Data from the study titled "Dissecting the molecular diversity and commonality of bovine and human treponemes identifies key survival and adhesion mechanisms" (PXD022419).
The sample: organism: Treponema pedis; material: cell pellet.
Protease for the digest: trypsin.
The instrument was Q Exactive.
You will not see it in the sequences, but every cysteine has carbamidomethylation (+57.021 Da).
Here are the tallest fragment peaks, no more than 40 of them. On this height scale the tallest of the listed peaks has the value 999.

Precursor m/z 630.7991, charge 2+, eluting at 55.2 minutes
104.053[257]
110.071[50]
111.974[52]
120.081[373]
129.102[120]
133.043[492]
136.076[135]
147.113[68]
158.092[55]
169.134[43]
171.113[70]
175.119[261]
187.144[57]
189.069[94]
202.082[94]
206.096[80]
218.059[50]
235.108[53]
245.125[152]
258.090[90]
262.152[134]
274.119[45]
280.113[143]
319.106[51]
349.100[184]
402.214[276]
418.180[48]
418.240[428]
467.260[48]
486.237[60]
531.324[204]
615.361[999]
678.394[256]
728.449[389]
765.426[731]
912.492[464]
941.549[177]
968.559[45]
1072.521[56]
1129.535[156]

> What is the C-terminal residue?
Arginine (R).

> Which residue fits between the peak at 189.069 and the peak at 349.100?
The gap equals 160.031 and corresponds to cysteine (C) with carbamidomethylation, which has a residue mass of 160.031.

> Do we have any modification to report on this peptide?
No, nothing to report.

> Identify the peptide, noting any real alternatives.
MGCFSFLGVSR
Estimated confidence: 0.99

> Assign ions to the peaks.
765.43: y7, 133.04: immonium C(cam), 912.49: y8, 418.24: y4, 120.08: immonium F, 175.12: y1, 104.05: immonium M, 678.39: y6, 531.32: y5, 349.10: b3, 1129.54: y10, 245.13: y2-NH3, 262.15: y2, 189.07: b2, 171.11: internal-LG, 1072.52: y9, 158.09: y1-NH3, 235.11: internal-FS, 218.06: internal-GC